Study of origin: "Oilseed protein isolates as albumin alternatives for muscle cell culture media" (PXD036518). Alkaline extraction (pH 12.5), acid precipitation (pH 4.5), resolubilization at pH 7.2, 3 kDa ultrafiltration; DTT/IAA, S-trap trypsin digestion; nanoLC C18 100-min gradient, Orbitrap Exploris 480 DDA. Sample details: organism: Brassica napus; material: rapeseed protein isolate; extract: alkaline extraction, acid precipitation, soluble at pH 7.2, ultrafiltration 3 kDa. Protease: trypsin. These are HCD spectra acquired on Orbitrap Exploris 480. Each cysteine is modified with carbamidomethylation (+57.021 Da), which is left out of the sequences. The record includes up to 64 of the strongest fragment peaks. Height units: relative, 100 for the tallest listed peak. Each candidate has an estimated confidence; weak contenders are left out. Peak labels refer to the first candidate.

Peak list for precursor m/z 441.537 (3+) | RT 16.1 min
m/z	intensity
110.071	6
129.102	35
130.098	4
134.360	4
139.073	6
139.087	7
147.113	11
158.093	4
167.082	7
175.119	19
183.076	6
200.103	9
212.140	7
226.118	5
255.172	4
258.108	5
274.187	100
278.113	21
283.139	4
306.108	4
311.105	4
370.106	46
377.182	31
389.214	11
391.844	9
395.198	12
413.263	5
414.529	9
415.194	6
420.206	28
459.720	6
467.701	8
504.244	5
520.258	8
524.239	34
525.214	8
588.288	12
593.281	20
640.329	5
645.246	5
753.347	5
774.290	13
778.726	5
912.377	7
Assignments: y1 +R at 175.119 | y2 +V at 274.187 | y3 +D at 389.214 | y4 +N(deam) at 504.244 | y6^2 +ER at 395.198 | y7^2 +E at 459.720 | y8^2 +E at 524.239 | y9^2 +K at 588.288 | b7^2 at 467.701 | b8^2 +D at 525.214 | y1-NH3 at 158.093 | b2-CH4SO at 212.140 | a3 at 377.182 | parent-CH4SO^3 at 420.206 | int(EER) at 415.194
Best candidate: M(ox)KEEERN(deam)DVR
Estimated probability: 0.99
PTMs: oxidation on M1 and deamidation on N7; Monoisotopic mass: 1321.5932 Da; Intensity explained: 51%; Residues whose order the peaks leave open: E5-R6